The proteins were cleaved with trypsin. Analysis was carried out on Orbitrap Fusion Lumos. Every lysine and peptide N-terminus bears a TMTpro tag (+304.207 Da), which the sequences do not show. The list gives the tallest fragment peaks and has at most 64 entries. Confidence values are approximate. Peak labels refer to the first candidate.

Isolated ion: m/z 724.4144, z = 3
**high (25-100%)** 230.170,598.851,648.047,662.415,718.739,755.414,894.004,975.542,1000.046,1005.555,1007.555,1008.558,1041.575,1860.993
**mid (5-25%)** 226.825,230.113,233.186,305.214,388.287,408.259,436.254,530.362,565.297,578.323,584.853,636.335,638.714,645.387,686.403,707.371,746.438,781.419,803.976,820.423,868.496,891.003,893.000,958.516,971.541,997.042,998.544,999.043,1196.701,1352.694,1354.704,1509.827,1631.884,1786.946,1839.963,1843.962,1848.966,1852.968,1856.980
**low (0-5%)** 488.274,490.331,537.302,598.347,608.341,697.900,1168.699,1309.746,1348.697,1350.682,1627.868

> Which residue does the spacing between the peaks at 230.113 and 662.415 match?
With a residue mass of 432.302, lysine (K) with a TMTpro tag matches the gap of 432.302.

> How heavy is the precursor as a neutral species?
It comes to 2170.221 Da, via (m/z − 1.00728) × 3.

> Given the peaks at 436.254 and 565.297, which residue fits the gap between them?
Spacing 129.043 -> glutamate (E), residue mass 129.043.

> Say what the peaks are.
230.113 = y2; 305.214 = cleaved tag; 408.259 = a1; 436.254 = b1; 488.274 = y6^2; 537.302 = a2; 565.297 = b2; 598.851 = b6^2; 608.341 = a3; 636.335 = b3; 645.387 = y3-17; 662.415 = y3; 697.900 = b8^2; 707.371 = b4; 718.739 = prec-17^3; 746.438 = int. KPTD; 755.414 = b9^2; 803.976 = y10^2; 868.496 = y11^2; 958.516 = y6-17; 975.542 = y6; 1168.699 = a6; 1196.701 = b6; 1509.827 = b9

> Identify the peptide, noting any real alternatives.
MEAAGKPTDKPN
Assignment confidence: very strong